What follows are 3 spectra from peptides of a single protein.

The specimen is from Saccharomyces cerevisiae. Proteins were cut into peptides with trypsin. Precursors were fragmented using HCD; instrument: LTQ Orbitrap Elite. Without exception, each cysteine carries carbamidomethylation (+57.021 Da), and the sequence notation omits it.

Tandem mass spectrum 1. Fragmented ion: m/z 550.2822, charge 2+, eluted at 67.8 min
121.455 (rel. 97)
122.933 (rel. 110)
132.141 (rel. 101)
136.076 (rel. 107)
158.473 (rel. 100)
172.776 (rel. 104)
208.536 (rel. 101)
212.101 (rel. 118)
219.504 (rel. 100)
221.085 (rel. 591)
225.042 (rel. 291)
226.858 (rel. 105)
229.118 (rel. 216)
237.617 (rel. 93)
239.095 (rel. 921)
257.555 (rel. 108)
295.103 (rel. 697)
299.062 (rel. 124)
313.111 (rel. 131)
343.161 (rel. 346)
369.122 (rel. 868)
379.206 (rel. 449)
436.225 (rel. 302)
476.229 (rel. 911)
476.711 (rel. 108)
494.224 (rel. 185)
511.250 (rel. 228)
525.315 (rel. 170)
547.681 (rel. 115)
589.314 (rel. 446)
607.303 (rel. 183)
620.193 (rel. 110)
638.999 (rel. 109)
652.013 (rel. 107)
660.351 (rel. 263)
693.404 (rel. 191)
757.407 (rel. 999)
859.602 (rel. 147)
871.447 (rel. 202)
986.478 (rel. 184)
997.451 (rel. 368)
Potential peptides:
#1 LDNPAIGPM[+15.9949]R: 99%
Ions assigned: 757.41 y7, 476.23 y4, 379.21 y7++, 589.31 y5, 343.16 b3, 436.23 y8++, 660.35 y6, 511.25 b5, 229.12 b2, 871.45 y8, 693.40 y7-CH4SO, 494.22 b5-NH3, 986.48 y9, 607.30 b6-NH3, 525.32 y5-CH4SO, 212.10 int NP

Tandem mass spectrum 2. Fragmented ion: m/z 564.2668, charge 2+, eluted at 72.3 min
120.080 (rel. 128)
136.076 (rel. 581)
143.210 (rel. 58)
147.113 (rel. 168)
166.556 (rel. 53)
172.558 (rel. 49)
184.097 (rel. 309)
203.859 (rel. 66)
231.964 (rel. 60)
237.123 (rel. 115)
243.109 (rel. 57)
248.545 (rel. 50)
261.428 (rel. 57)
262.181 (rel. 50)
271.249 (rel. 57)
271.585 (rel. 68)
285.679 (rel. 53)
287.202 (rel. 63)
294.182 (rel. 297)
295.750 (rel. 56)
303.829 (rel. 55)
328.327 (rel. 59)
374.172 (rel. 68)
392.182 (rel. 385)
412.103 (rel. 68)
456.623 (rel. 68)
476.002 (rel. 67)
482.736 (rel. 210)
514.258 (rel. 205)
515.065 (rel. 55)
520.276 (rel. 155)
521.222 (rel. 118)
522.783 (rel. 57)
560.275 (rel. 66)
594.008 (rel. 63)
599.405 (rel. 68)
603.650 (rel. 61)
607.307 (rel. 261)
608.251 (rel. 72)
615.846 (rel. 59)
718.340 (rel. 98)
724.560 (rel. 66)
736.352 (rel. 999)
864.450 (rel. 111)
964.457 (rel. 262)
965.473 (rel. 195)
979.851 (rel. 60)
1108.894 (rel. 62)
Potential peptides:
#1 YK[+100.0160]ESPEFK: 99%
Ions assigned: 736.35 y6, 136.08 imm Y, 392.18 b2, 294.18 y2, 964.46 y7, 607.31 y5, 482.74 y7++, 147.11 y1, 520.28 y4, 120.08 imm F, 521.22 b3, 718.34 y6-H2O, 608.25 b4, 374.17 b2-H2O

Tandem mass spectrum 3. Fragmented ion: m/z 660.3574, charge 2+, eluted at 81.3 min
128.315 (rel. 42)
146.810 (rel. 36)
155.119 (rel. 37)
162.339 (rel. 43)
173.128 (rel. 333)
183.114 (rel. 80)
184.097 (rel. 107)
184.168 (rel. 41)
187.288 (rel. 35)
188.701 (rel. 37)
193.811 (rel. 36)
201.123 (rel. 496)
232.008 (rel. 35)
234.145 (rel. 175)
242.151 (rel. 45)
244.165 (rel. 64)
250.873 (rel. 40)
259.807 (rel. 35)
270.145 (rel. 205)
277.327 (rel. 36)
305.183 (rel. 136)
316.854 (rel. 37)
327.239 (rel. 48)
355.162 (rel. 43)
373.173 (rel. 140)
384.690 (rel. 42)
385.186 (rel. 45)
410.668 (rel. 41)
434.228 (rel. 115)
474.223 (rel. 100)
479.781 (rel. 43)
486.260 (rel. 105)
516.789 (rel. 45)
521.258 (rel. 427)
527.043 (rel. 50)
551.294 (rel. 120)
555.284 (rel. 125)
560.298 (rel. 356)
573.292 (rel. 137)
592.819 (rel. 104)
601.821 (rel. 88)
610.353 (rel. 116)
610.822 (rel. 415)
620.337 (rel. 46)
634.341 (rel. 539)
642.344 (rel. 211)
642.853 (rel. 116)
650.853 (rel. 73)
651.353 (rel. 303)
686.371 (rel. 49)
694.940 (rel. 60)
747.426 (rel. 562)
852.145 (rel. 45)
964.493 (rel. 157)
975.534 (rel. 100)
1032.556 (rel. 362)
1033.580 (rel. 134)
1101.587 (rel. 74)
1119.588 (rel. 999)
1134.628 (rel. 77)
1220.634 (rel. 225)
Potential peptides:
#1 VTSGK[+100.0160]ILSEASK: 99%
Ions assigned: 1119.59 y10, 747.43 y7, 634.34 y6, 201.12 b2, 521.26 y5, 610.82 y11++, 1032.56 y9, 560.30 y10++, 173.13 a2, 651.35 precursor-H2O++, 1220.63 y11, 270.15 b3-H2O, 234.15 y2, 373.17 int SGK[+100.0160], 573.29 b5, 305.18 y3, 555.28 b5-H2O, 551.29 y10-H2O++, 434.23 y4, 474.22 int TSGK[+100.0160], 975.53 y8, 601.82 y11-H2O++, 183.11 b2-H2O, 1101.59 y10-H2O, 686.37 b6, 516.79 y9++, 355.16 int SGK[+100.0160]-H2O

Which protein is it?
Heme A synthase COX15 (COX15, P40086).

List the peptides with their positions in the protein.
YKESPEFK (141-148), LDNPAIGPMR (283-292), VTSGKILSEASK (469-480).

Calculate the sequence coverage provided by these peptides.
Coverage = 30/486 residues = 6%.